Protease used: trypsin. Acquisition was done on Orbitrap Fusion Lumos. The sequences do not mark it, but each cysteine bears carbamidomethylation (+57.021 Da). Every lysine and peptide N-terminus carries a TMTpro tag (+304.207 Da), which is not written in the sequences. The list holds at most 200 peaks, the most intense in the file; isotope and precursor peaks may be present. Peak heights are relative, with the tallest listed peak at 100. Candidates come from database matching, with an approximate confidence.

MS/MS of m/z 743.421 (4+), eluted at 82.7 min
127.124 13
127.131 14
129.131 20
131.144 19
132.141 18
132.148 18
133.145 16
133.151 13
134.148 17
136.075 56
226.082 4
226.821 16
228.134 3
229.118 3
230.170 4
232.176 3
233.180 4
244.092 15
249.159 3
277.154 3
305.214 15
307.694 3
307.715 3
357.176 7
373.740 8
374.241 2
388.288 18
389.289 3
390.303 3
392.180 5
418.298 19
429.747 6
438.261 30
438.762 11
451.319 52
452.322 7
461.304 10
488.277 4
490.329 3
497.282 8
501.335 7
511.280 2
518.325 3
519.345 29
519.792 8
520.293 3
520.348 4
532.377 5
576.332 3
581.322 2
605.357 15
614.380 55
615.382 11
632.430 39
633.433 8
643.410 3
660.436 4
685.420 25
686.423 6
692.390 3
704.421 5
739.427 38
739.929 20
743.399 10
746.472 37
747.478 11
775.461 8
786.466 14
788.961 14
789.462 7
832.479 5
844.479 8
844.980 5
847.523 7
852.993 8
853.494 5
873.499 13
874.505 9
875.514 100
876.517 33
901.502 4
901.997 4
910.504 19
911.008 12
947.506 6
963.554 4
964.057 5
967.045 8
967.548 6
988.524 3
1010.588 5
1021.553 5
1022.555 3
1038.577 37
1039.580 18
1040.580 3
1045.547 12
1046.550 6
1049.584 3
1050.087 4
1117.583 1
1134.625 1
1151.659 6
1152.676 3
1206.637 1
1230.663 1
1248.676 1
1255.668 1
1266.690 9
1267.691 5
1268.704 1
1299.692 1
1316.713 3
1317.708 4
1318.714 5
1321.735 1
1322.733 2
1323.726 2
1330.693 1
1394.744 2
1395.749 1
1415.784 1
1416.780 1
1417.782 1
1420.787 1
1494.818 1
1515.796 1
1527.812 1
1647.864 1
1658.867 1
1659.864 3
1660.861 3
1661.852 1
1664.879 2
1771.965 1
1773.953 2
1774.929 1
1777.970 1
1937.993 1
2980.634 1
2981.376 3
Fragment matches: 451.319 y1 +K, 614.380 y2 +Y, 307.694 y2++, 685.420 y3 +A, 786.466 y4 +T, 873.499 y5 +S, 988.524 y6 +D, 1045.547 y7 +G, 739.427 y8++ +K, 788.961 y9++ +V, 852.993 y10++ +Q, 910.504 y11++ +D, 967.045 y12++ +L, 418.298 b1 +L, 519.345 b2 +T, 632.430 b3 +L, 746.472 b4 +N, 875.514 b5 +E, 1038.577 b6 +Y, 1151.659 b7 +L, 1266.690 b8 +D, 1394.744 b9 +Q, 963.554 b11++ +VK, 1049.584 b13++ +GD, 844.479 y10-NH3++, 901.502 y11-H2O++, 501.335 b2-H2O, 1021.553 b6-NH3, 1134.625 b7-NH3, 1248.676 b8-H2O, 390.303 a1, 847.523 a5, 1010.588 a6, 226.082 int(NE-H2O), 228.134 int(LN), 229.118 int(LD), 244.092 int(NE), 249.159 int(YL-CO), 277.154 int(YL), 357.176 int(LNE), 392.180 int(YLD), 490.329 int(KG), 532.377 int(VK), 605.357 int(KGD), 660.436 int(QVK), 692.390 int(KGDS), 704.421 int(VKGD), 775.461 int(DQVK), 136.075 Y immonium, 305.214 cleaved tag, 127.124 tag reporter, 127.131 tag reporter, 129.131 tag reporter, 131.144 tag reporter, 132.141 tag reporter, 132.148 tag reporter, 133.145 tag reporter, 133.151 tag reporter, 134.148 tag reporter, 452.322 y1 iso1, 520.348 b2 iso1, 615.382 y2 iso1, 633.433 b3 iso1, 686.423 y3 iso1, 739.929 y8++ iso1, 747.478 b4 iso1, 789.462 y9++ iso1, 844.980 y10-NH3++ iso1, 853.494 y10++ iso1, 874.505 y5 iso1, 876.517 b5 iso1, 901.997 y11-H2O++ iso1, 911.008 y11++ iso1, 964.057 b11++ iso1, 967.548 y12++ iso1, 1022.555 b6-NH3 iso1, 1039.580 b6 iso1, 1040.580 b6 iso2, 1046.550 y7 iso1, 1050.087 b13++ iso1, 1267.691 b8 iso1, 1268.704 b8 iso2, 1395.749 b9 iso1
Sequence: LTLNEYLDQVKGDSTAYK (prob. 99%)
PTMs: only the fixed ones
Chemical formula: C115[13C]21H219N25[15N]6O41
Backbone bonds with an ion: 17 of 17
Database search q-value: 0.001
Protein: Putative outer membrane protein (Bd3059, Q6MIT9)
Measured neutral mass: 2969.655 Da